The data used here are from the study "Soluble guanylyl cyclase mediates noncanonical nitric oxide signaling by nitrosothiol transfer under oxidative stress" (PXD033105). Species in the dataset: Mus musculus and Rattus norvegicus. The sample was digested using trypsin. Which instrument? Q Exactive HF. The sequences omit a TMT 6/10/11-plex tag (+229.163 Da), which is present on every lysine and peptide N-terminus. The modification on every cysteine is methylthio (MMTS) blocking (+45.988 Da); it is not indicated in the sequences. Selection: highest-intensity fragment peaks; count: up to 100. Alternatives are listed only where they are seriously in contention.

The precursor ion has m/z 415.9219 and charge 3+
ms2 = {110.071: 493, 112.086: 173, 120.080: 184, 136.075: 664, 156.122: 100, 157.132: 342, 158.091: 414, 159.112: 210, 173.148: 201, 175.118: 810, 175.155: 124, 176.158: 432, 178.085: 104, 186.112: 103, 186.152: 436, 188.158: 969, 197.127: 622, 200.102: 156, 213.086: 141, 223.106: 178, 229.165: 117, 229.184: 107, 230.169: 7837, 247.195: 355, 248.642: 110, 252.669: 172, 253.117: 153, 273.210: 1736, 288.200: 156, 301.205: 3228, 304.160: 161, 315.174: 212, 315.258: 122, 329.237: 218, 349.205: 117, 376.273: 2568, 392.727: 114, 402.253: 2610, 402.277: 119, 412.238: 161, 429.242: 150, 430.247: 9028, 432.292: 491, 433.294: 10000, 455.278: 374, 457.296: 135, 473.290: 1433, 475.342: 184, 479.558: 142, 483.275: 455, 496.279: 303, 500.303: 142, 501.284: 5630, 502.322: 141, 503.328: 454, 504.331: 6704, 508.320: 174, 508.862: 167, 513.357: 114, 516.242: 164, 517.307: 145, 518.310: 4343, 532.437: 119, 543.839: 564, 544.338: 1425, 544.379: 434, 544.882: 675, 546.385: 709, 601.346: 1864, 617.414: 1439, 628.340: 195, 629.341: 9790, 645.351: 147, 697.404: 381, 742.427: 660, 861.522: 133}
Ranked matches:
  AEAQIAGK | high, 99%
Mods: only the fixed ones
Molecular formula: C49[13C]8H98N12[15N]2O16
Precursor error: -4.5 ppm
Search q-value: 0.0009
Residues whose order the peaks leave open: none
Annotation:
  433.294 y2
  629.341 b4
  430.247 b2
  230.169 intact tag
  504.331 y3
  501.284 b3
  301.205 b1
  402.253 a2
  376.273 y1
  601.346 a4
  273.210 a1
  617.414 y4
  473.290 a3
  742.427 b5
  483.275 b3-H2O
  252.669 y3^2+
  412.238 b2-H2O
  200.102 int. AQ